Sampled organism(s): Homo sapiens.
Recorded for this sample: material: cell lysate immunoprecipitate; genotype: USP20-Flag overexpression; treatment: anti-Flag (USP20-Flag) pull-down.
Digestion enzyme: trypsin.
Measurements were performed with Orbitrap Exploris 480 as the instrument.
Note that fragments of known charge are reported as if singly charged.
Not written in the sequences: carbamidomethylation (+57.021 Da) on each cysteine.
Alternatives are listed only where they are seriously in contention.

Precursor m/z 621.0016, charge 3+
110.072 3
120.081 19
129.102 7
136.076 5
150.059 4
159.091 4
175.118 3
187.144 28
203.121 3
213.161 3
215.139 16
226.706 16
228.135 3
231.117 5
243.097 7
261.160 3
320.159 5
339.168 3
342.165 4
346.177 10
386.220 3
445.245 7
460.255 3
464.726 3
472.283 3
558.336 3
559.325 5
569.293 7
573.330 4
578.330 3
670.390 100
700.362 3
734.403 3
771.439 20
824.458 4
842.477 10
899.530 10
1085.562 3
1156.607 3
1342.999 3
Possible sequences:
  TIMVLFADQATPTSPIR (prob. 99%)
Molecular formula: C83H137N21O25S | Precursor error: +0.8 ppm | Share of listed intensity explained: 74% | Bond coverage: 12 of 16 | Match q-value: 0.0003 | Source protein: Filamin-A (FLNA, P21333) | Residues: 847-863 | Measured neutral mass: 1859.983 Da
Labelled peaks: immonium F at 120.081 | y1 at 175.118 | a2 at 187.144 | internal-MV-CO at 203.121 | internal-VL at 213.161 | b2 at 215.139 | y4-NH3 2+ at 228.135 | internal-MV at 231.117 | internal-LF at 261.160 | b3 at 346.177 | y7 2+ at 386.220 | b4 at 445.245 | y4 at 472.283 | b5 at 558.336 | y5 at 573.330 | y6 at 670.390 | y13-NH3 2+ at 700.362 | y7 at 771.439 | y8-H2O at 824.458 | y8 at 842.477 | y10 at 1085.562 | y11 at 1156.607